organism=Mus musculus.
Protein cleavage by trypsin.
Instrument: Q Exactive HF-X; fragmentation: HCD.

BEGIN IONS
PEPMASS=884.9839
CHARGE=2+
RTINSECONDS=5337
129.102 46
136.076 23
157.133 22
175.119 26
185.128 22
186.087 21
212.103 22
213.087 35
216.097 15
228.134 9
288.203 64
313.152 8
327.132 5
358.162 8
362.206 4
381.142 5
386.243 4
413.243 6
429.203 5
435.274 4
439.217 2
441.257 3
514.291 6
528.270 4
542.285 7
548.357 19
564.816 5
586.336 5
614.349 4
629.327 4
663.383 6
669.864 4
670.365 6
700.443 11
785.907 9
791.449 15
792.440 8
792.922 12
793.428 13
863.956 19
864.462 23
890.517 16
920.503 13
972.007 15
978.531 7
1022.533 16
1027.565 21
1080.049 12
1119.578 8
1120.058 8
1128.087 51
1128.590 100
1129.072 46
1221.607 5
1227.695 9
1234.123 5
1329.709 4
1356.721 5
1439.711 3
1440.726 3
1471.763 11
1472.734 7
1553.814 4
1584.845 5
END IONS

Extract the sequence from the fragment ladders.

A precursor at m/z 884.9839 with charge 2+ means a neutral mass of 1767.953 Da.

For the y series, read from the C-terminus and start from water plus a proton (19.018):
y1 175.119: +156.101 = R
y2 288.203: +113.084 = L/I
y3 435.274: +147.071 = F
y4 548.357: +113.083 = L/I
y5 663.383: +115.026 = D
y6 791.449: +128.066 = Q
y7 890.517: +99.068 = V
y8 1027.565: +137.048 = H
y10 1227.695: +200.130 = a gap, perhaps L/I + S, or T + V
y11 1356.721: +129.026 = E
y12 1471.763: +115.042 = D
y13 1584.845: +113.082 = L/I
Last y ion to whole peptide (MH+): 184.12 = a gap, perhaps A + L/I

Take a proton (1.007) as the start and read the b series from the N-terminus:
b2 185.128: +184.121 = a gap, perhaps A + L/I
b4 413.243: +228.115 = a gap, perhaps D + L/I, or E + V
b5 542.285: +129.042 = E
b? 978.531: +436.246 = a stretch of undetermined residues
b? 1221.607: +243.076 = a gap, perhaps D + Q, or E + N

Reading, N- to C-terminus: {184.121}LDE{200.130}HVQDLFLR (unresolved stretches are given as masses). L stands for leucine or isoleucine, which have the same mass.

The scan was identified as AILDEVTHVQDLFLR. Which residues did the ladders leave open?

Gap 184.121 -> AI (184.121)
Gap 200.130 -> VT (200.116)
Its calculated mass is 1767.952 Da, and the precursor gives 1767.953.

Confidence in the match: confident, 99%
Interpreted peaks:
y1: 175.119
y2: 288.203
y3: 435.274
y4: 548.357
y5: 663.383
y6: 791.449
y7: 890.517
y8: 1027.565
y8(2+): 514.291
y9(2+): 564.816
y10: 1227.695
y10(2+): 614.349
y11: 1356.721
y12: 1471.763
y13: 1584.845
y13(2+): 792.922
b2: 185.128
b4: 413.243
b5: 542.285
b9: 978.531
b11: 1221.607
y11-18(2+): 669.864
y11-17(2+): 670.365
a2: 157.133
internal-LDE: 358.162
y13(2+)+i: 793.428